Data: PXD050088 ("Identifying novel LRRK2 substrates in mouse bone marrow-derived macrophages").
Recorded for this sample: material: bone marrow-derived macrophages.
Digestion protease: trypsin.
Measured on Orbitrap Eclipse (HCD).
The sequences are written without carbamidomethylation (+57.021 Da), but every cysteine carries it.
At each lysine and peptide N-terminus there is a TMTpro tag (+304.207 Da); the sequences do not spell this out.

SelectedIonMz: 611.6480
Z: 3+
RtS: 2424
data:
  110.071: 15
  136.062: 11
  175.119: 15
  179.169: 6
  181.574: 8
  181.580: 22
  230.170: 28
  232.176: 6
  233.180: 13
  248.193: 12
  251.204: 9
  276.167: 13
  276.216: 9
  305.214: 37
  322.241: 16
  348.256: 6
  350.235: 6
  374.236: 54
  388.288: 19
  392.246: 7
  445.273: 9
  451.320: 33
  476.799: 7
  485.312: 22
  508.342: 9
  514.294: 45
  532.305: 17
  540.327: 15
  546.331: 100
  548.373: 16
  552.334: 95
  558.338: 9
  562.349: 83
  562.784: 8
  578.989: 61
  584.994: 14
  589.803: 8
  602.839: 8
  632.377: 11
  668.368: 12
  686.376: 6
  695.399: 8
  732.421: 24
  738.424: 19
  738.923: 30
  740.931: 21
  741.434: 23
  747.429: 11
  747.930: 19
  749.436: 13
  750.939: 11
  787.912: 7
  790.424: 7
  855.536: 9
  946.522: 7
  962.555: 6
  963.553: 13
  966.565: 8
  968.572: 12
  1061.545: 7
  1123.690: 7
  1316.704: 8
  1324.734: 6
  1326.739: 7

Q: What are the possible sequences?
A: {"S[Phospho]AS[Phospho]PGPPPARK": 0.99}

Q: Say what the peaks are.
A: tag ion at 305.21 | b2-H3PO4 at 445.27 | y1 at 451.32 | y6-NH3++ at 476.80 | y6++ at 485.31 | y8++ at 562.35 | prec-H3PO4+++ at 578.99 | y10-H3PO4++ at 632.38 | y5-NH3 at 855.54 | y8 at 1123.69

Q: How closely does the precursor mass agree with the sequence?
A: Calc. m/z 611.6487, error -1.2 ppm.

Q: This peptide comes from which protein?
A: Splicing factor, arginine/serine-rich 19 (Scaf1, Q5U4C3), residues 491 to 501.

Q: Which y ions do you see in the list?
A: y1, y6 and y8.